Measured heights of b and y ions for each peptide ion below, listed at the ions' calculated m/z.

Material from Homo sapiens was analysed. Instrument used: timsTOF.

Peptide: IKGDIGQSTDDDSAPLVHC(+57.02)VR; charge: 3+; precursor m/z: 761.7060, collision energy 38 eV
[242.186,8379] [b2],
[286.142,4858] [y4++],
[434.218,4929] [y3],
[440.745,6055] [y7++],
[476.263,10000] [y8++],
[519.779,7886] [y9++],
[571.277,8379] [y4],
[670.345,3872] [y5],
[783.429,5000] [y6],
[880.482,4578] [y7],
[900.479,704] [b9],
[1403.629,4507] [b14]

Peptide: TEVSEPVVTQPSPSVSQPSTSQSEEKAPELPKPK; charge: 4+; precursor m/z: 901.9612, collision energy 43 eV
[469.313,3628] [y4],
[676.875,726] [y12++],
[742.362,4678] [b7],
[784.420,6934] [y14++],
[841.430,5000] [b8],
[926.986,5083] [y17++],
[991.015,10000] [y18++],
[1034.531,2983] [y19++],
[1084.066,3872] [y20++],
[1176.108,10000] [y22++],
[1219.624,6694] [y23++]

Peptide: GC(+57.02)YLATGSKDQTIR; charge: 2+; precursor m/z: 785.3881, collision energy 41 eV
[381.123,10000] [b3],
[494.207,3999] [b4],
[632.336,3999] [y5],
[904.485,7090] [y8],
[1005.532,6548] [y9],
[1076.569,6909] [y10]

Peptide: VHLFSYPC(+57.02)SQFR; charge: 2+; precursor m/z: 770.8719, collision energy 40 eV
[450.246,10000] [y3],
[497.287,3931] [b4],
[537.278,940] [y4],
[584.319,5215] [b5],
[697.309,2393] [y5],
[747.382,4187] [b6],
[794.361,4529] [y6],
[957.425,1880] [y7],
[1044.457,1111] [y8],
[1191.525,6323] [y9]

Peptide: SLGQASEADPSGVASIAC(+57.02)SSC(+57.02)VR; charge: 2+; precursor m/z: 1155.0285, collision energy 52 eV
[258.145,6421] [b3],
[386.203,6909] [b4],
[434.218,3171] [y3],
[457.241,7397] [b5],
[608.282,4553] [y5],
[673.315,3821] [b7],
[744.352,3660] [b8],
[768.313,2195] [y6],
[839.350,6748] [y7],
[859.379,6587] [b9],
[952.434,5771] [y8],
[1039.466,3008] [y9],
[1110.503,10000] [y10],
[1199.554,1464] [b13],
[1209.571,5693] [y11],
[1266.593,894] [y12],
[1353.625,4229] [y13],
[1450.678,813] [y14]

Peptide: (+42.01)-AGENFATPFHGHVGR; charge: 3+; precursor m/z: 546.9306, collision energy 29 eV
[175.119,4463] [y1],
[300.119,4893] [b3],
[405.212,3010] [y7++],
[414.162,3010] [b4],
[453.738,2903] [y8++],
[468.268,1613] [y4],
[504.262,4409] [y9++],
[525.289,8496] [y5],
[539.781,6128] [y10++],
[561.230,2312] [b5],
[613.315,4570] [y11++],
[662.348,4624] [y6],
[670.336,10000] [y12++],
[733.315,3655] [b7],
[763.368,4141] [y14++],
[809.417,4517] [y7],
[906.469,7310] [y8],
[1007.517,4141] [y9]

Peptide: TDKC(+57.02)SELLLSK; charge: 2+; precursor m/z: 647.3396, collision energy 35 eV
[347.229,5825] [y3],
[460.313,5049] [y4],
[573.397,8057] [y5],
[789.472,5049] [y7],
[949.502,10000] [y8],
[1060.534,8154] [b9],
[1077.597,6699] [y9],
[1147.566,6797] [b10]

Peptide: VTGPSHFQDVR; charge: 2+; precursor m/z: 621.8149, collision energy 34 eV
[274.187,10000] [y2],
[389.214,2834] [y3],
[579.289,5044] [b6],
[664.341,3625] [y5],
[726.357,417] [b7],
[801.400,917] [y6],
[888.432,3374] [y7],
[969.442,2876] [b9],
[985.485,1750] [y8],
[1042.506,3125] [y9],
[1068.511,458] [b10],
[1143.554,2834] [y10]

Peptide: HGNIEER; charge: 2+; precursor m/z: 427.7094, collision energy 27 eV
[195.088,885] [b2],
[304.162,1164] [y2],
[433.204,1176] [y3],
[546.288,751] [y4],
[660.331,3696] [y5],
[680.300,824] [b6],
[717.353,10000] [y6]

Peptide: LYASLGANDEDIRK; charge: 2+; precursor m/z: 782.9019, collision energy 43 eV
[277.155,10000] [b2],
[348.192,6899] [b3],
[416.298,4648] [y3],
[435.224,3381] [b4],
[660.367,8027] [y5],
[775.394,5493] [y6],
[889.437,4788] [y7],
[960.474,4788] [y8],
[1017.496,7183] [y9],
[1130.580,9717] [y10],
[1217.612,6479] [y11],
[1288.649,1549] [y12]

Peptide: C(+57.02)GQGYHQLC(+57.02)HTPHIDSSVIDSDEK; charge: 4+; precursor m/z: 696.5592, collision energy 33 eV
[346.118,7583] [b3],
[391.182,7095] [y3],
[478.214,10000] [y4],
[593.241,5083] [y5],
[706.325,4919] [y6],
[721.344,2097] [y13++],
[805.394,2822] [y7],
[831.320,4517] [b7],
[840.397,7017] [y15++],
[976.955,6450] [y17++],
[979.458,5161] [y9],
[1094.485,2742] [y10],
[1207.569,1854] [y11]

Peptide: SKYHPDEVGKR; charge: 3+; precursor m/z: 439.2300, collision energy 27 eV
[360.235,3005] [y3],
[364.672,5493] [b6++],
[400.717,3628] [y7++],
[429.193,4561] [b7++],
[459.304,2124] [y4],
[469.246,4871] [y8++],
[516.257,2590] [b4],
[550.778,5234] [y9++],
[588.346,3574] [y5],
[703.373,4248] [y6],
[800.426,10000] [y7],
[857.379,3057] [b7],
[937.485,3213] [y8]